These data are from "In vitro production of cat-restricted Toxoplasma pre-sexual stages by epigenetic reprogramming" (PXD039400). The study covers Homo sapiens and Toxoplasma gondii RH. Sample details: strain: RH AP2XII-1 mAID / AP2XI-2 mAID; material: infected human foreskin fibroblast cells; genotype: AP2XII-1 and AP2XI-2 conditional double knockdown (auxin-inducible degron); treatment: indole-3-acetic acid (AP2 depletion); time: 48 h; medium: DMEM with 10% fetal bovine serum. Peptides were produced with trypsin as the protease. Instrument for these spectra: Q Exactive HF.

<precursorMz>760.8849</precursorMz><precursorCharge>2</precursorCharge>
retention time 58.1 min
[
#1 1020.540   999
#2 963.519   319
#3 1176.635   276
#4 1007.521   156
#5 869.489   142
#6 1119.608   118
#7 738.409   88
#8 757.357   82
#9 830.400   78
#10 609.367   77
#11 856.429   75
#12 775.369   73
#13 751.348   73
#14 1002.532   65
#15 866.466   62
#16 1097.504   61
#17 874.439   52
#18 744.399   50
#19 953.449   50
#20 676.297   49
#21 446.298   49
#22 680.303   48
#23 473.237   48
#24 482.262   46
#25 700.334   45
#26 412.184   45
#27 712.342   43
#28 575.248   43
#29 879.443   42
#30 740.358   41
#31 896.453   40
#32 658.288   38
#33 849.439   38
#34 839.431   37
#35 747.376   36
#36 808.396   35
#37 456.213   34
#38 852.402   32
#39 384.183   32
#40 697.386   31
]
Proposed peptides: {"ASGEGVGPQEYTVVK": "99%"}
Theoretical neutral mass: 1519.7518 Da; Precursor error: +2.2 ppm; Explained intensity: 58%; Bonds covered: 8 of 14; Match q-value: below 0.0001; Precursor neutral mass: 1519.755 Da; Order not fixed by the main ion series: A1-E4, T12-K15
Peak annotations: 446.298 = y4, 609.367 = y5, 738.409 = y6, 866.466 = y7, 963.519 = y8, 482.262 = y8²⁺, 1020.540 = y9, 1119.608 = y10, 1176.635 = y11, 849.439 = y7-NH3, 1002.532 = y9-H2O, 412.184 = int(GPQE)